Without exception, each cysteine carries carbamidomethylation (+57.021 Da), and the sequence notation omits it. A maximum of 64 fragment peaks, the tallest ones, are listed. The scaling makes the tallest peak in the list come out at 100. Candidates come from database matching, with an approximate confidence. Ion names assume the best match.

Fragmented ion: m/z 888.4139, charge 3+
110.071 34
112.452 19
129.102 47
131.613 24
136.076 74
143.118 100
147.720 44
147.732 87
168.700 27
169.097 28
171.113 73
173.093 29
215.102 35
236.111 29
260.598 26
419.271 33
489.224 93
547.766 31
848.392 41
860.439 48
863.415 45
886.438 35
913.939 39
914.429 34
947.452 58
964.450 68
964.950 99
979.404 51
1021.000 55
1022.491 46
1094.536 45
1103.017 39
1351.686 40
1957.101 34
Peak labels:
489.224 → y4
848.392 → y7 +CAK
947.452 → y8 +V
1094.536 → y9 +F
547.766 → y9++
1351.686 → y11 +EK
863.415 → y15++
913.939 → y16++ +T
964.450 → y17++ +T
1021.000 → y18++ +I
171.113 → b2 +AV
143.118 → a2
136.076 → Imm-Y
964.950 → y17++ iso1
Candidates, best first:
  AVECYITTSSEAEKFVCAKPCGR, probable
Chemical formula: C112H179N31O38S3; Cleavages seen: 10 of 22; Observed mass: 2662.220 Da; Order not shown by the fragments: A1-V2, E3-Y5, S9-A12, E13-K14, C17-K19, P20-R23

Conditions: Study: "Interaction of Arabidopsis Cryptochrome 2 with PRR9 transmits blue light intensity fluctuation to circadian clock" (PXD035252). organism=Arabidopsis thaliana. Sample details: genotype: PRR9:PRR9-GFP transgenic; material: seedlings; treatment: blue light 40 µmol m-2 s-1; time: 5 h blue light from ZT0 (ZT5); medium: MS medium with 3% sucrose; extract: GFP-Trap immunoprecipitation of PRR9-GFP, on-bead trypsin digest. Cleavage enzyme: trypsin. The fragmentation method was HCD, and the measurements were made on Orbitrap Fusion Lumos.